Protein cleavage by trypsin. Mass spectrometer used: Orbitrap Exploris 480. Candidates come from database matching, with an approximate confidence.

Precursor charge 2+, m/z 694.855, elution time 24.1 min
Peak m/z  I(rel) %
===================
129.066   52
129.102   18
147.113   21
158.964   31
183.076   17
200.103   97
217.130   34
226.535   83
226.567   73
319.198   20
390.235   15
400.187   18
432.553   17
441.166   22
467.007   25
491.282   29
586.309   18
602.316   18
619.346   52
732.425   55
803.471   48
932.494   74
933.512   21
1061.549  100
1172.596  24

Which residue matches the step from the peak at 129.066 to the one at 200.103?
Gap: 71.037 | Match: alanine (A) | Residue mass: 71.037

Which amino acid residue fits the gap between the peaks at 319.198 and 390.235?
Delta = 71.037; match: alanine (A) (residue mass 71.037).

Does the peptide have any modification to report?
No, nothing to report.

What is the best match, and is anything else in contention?
1) GAAQEEAIQTATAK (very high, 99%)

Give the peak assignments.
147.113 = y1+ | 319.198 = y3+ | 390.235 = y4+ | 491.282 = y5+ | 619.346 = y6+ | 732.425 = y7+ | 803.471 = y8+ | 932.494 = y9+ | 1061.549 = y10+ | 129.066 = b2+ | 200.103 = b3+ | 129.102 = y1-H2O+ | 602.316 = y6-NH3+ | 586.309 = y11-H2O++

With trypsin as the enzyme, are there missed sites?
Count: 0.

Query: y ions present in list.
y1, y3, y4, y5, y6, y7, y8, y9 and y10.

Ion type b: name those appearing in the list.
b2 and b3.

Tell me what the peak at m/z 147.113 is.
m/z 147.113 represents y1+, namely the last residue (K), charge 1+.